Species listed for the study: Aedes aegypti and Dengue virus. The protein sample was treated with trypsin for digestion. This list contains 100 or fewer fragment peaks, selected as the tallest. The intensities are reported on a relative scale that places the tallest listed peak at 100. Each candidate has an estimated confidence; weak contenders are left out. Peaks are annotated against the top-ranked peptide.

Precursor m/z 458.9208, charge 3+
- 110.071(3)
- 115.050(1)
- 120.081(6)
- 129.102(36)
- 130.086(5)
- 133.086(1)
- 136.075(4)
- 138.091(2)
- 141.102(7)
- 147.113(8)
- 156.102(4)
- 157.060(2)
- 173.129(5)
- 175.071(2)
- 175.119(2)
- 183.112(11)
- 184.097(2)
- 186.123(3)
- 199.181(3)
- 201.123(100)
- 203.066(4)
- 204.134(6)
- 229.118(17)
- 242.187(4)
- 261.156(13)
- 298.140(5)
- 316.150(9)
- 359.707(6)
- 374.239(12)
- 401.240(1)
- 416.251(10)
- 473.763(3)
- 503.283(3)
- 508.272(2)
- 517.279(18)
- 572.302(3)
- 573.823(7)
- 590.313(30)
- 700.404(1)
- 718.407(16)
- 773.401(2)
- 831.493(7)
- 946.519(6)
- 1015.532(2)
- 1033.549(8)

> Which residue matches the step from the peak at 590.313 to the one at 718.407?
Taking the difference yields 128.094, in agreement with lysine (K), residue mass 128.095.

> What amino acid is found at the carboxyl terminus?
Lysine, i.e. K.

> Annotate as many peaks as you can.
115.050,int GG
129.102,y1-H2O
130.086,y1-NH3
147.113,y1
175.071,int SD-CO
186.123,y2-H2O
201.123,a2
203.066,int SD
204.134,y2
229.118,b2
242.187,int LK
261.156,y3
298.140,int ISD-H2O
316.150,int ISD
359.707,y7++
374.239,y4
416.251,y8++
473.763,y9++
503.283,y5
508.272,y10-H2O++
517.279,y10++
572.302,y6-H2O
573.823,y11++
590.313,y6
700.404,y7-H2O
718.407,y7
831.493,y8
946.519,y9
1015.532,y10-H2O
1033.549,y10

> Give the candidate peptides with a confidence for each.
DLISDLKSELGGK
Posterior probability: 99%